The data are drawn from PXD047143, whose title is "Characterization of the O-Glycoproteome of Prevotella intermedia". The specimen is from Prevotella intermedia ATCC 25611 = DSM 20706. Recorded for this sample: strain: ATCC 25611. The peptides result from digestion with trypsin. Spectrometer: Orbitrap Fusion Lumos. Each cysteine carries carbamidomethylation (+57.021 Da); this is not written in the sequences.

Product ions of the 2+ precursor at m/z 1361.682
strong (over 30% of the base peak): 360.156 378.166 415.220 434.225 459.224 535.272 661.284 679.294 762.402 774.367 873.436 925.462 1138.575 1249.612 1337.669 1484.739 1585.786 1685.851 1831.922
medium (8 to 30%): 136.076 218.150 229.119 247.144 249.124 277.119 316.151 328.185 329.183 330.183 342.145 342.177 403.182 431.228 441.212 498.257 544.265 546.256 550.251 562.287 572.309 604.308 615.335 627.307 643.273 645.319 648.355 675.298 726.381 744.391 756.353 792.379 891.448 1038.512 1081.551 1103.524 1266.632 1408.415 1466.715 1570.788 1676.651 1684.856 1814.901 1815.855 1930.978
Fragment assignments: 218.150: y(2); 434.225: y(4); 535.272: y(5); 648.355: y(6); 762.402: y(7); 925.462: y(8); 1081.551: y(9); 1138.575: y(10); 1266.632: y(11); 1337.669: y(12); 1484.739: y(13); 1585.786: y(14); 1684.856: y(15); 1831.922: y(16); 1930.978: y(17); 277.119: b(2); 378.166: b(3); 679.294: b(6); 792.379: b(7); 891.448: b(8); 1038.512: b(9); 329.183: y(3)-18; 744.391: y(7)-18; 1249.612: y(11)-17; 1814.901: y(16)-17; 360.156: b(3)-18; 459.224: b(4)-18; 546.256: b(5)-18; 661.284: b(6)-18; 774.367: b(7)-18; 873.436: b(8)-18; 249.124: a(2); 229.119: internal-DL; 247.144: internal-VF; 316.151: internal-SDL; 328.185: internal-DLV; 342.177: internal-QGK(+27.99); 403.182: internal-TVSD; 415.220: internal-VSDL; 136.076: immonium Y; 1685.851: y(15) isotope
Proposed sequence: EFTVSDLVFVTFAQGK(+27.99)YNLTSEAK (0.90)
Mods: formylation on K16
Elemental formula: C125H188N28O40
Calculated monoisotopic mass: 2721.3538 Da
Matched intensity: 79%
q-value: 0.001
Observed mass: 2721.349 Da